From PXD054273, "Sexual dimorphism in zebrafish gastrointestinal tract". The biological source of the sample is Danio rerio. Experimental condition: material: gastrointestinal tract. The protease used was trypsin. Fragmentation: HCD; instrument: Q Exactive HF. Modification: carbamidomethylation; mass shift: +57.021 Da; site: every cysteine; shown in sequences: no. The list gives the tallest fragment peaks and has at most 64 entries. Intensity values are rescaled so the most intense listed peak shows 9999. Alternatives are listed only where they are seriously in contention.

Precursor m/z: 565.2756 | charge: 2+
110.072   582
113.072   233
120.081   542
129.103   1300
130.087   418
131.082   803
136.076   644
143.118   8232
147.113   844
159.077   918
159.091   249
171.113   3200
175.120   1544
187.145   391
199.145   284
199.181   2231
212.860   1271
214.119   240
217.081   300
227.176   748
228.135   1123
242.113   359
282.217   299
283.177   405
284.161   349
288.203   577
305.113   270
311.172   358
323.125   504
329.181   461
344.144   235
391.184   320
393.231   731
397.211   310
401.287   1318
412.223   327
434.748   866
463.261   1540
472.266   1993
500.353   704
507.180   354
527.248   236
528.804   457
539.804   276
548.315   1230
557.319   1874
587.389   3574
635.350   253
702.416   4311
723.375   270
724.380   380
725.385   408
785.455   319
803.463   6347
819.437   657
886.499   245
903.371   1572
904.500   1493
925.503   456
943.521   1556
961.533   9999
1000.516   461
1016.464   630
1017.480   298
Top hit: ILDDLM[+31.9898]YSK - 40%
Peaks accounted for: y1-H2O 129.103, y1-NH3 130.087, Y immonium 136.076, y1 147.113, a2 199.181, b2 227.176, y3 397.211, y7 903.371, y8 1016.464